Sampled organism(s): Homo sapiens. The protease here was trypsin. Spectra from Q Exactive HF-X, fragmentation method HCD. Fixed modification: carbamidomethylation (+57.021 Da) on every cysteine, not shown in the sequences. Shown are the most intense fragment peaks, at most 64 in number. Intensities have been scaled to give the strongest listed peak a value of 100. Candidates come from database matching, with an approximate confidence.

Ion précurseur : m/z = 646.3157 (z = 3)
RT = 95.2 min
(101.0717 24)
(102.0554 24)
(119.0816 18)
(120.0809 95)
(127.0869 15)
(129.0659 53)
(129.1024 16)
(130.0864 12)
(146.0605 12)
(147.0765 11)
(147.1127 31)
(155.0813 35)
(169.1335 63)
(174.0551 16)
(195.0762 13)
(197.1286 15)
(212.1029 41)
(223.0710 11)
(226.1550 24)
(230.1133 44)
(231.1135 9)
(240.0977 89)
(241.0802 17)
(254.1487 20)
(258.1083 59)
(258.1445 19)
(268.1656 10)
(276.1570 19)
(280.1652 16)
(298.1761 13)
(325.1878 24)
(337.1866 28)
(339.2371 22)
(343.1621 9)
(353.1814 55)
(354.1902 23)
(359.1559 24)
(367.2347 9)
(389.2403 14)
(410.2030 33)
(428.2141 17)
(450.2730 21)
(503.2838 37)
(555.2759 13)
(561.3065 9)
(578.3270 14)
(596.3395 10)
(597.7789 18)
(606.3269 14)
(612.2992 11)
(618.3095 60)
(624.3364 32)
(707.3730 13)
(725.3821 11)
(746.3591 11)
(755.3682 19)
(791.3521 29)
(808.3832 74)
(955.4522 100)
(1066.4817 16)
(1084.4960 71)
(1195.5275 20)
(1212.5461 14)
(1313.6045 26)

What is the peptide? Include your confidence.
EQLGPVTQEFW(+3.99)DNLEK [90%]

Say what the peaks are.
101.0717 = Imm-Q | 102.0554 = a1 | 120.0809 = Imm-F | 127.0869 = int(GP-CO) | 129.1024 = y1-H2O | 130.0864 = y1-NH3 | 147.1127 = y1 | 155.0813 = int(GP) | 169.1335 = int(PV-CO) | 197.1286 = int(PV) | 230.1133 = a2 | 240.0977 = b2-H2O | 241.0802 = b2-NH3 | 254.1487 = int(GPV) | 258.1083 = b2 | 258.1445 = y2-H2O | 268.1656 = int(LGP) | 276.1570 = y2 | 280.1652 = int(PVT-H2O) | 298.1761 = int(PVT) | 343.1621 = int(DNL) | 353.1814 = b3-H2O | 359.1559 = int(TQE) | 367.2347 = int(LGPV) | 389.2403 = y3 | 410.2030 = b4-H2O | 428.2141 = b4 | 503.2838 = y4 | 555.2759 = int(PVTQE) | 596.3395 = a6 | 597.7789 = y9-H2O++ | 606.3269 = b6-H2O | 618.3095 = y5 | 624.3364 = b6 | 707.3730 = b7-H2O | 725.3821 = b7 | 746.3591 = y12-H2O++ | 755.3682 = y12++ | 791.3521 = y6-NH3 | 808.3832 = y6 | 955.4522 = y7 | 1066.4817 = y8-H2O | 1084.4960 = y8 | 1195.5275 = y9-NH3 | 1212.5461 = y9 | 1313.6045 = y10

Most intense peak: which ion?
The annotation at m/z 955.4522 is y7, which stands for the last 7 residues (FWDNLEK), charge 1+.

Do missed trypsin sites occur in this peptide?
It has none.

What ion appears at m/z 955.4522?
The ion y7 gives the peak at m/z 955.4522; it corresponds to the last 7 residues (FWDNLEK), charge 1+.